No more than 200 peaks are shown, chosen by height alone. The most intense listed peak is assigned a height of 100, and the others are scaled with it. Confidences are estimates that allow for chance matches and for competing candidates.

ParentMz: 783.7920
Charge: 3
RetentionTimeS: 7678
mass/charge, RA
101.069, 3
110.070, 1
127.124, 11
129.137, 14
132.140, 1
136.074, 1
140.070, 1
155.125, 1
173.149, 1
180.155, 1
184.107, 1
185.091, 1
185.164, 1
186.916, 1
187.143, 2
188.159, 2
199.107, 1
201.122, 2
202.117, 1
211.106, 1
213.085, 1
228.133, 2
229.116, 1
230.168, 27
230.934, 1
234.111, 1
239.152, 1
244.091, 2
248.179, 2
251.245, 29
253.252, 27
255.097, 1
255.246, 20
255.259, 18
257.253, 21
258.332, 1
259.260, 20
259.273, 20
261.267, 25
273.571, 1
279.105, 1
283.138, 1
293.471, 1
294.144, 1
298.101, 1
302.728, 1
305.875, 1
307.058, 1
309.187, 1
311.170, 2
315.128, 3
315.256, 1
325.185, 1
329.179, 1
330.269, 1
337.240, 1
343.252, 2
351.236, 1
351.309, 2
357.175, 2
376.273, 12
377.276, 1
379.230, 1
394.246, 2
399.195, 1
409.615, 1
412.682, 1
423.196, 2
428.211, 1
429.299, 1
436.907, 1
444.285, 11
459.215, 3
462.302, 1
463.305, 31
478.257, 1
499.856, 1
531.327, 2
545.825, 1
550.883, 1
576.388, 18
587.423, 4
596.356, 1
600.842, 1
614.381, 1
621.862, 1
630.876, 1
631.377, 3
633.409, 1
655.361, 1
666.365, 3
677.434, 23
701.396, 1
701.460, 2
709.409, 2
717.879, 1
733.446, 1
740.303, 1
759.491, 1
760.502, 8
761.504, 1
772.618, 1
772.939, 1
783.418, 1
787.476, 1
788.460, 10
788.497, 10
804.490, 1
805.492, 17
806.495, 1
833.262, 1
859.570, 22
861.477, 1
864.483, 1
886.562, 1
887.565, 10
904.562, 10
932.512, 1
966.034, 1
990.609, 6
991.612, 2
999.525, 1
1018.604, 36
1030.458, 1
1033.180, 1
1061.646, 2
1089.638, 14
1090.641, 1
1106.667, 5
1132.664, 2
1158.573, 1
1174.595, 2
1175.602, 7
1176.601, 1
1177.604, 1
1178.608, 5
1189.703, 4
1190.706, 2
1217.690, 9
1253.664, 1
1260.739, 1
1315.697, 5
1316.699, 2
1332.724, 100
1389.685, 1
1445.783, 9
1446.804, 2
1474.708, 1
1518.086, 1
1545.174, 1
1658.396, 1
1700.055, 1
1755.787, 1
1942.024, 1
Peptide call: [+229.1629]-K[+229.1629]NSVMAQDLVQTLSK[+229.1629]
Chance of being right: 99%
Also possible: none close
Modifications: a TMT 6/10/11-plex tag on the N-terminus, a TMT 6/10/11-plex tag on K1 and a TMT 6/10/11-plex tag on K15
Chemical formula: C94[13C]12H184N23[15N]3O30S
Calculated monoisotopic mass: 2348.3706 Da
Precursor mass error: -7.0 ppm
Intensity explained: 61%
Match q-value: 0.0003
Residues whose order the peaks leave open: none
Fragment matches: 376.273 -> y1, 463.305 -> y2, 576.388 -> y3, 677.434 -> y4, 805.492 -> y5, 904.562 -> y6, 1132.664 -> y8, 587.423 -> b1, 701.460 -> b2, 351.236 -> b2(2+), 788.497 -> b3, 887.565 -> b4, 444.285 -> b4(2+), 1018.604 -> b5, 1089.638 -> b6, 1217.690 -> b7, 1332.724 -> b8, 772.939 -> b10(2+), 787.476 -> y5-H2O, 788.460 -> y5-NH3, 394.246 -> y5-H2O(2+), 621.862 -> y9-H2O(2+), 1445.783 -> y11-NH3, 600.842 -> b7-NH3(2+), 1315.697 -> b8-NH3, 760.502 -> a3, 859.570 -> a4, 990.609 -> a5, 1061.646 -> a6, 1189.703 -> a7, 201.122 -> int LS, 228.133 -> int VQ, 229.116 -> int DL, 244.091 -> int QD, 311.170 -> int VQT-H2O, 315.128 -> int AQD, 329.179 -> int VQT, 357.175 -> int QDL, 428.211 -> int AQDL, 101.069 -> immonium Q, 230.168 -> intact tag, 127.124 -> tag reporter, 129.137 -> tag reporter, 377.276 -> y1 M+1, 761.504 -> a3 M+1, 806.495 -> y5 M+1, 991.612 -> a5 M+1, 1090.641 -> b6 M+1, 1190.706 -> a7 M+1, 1316.699 -> b8-NH3 M+1

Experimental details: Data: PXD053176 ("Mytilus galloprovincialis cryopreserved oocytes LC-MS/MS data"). Derived from Mytilus galloprovincialis. Sample details: material: oocytes; multiplexed conditions: seawater control, DMSO 1.5 M, ethylene glycol 1.5 M, each cryoprotectant with flash freezing or monitored slow freezing; fraction: 7. The proteins had been digested by trypsin. Which instrument? LTQ Orbitrap Elite.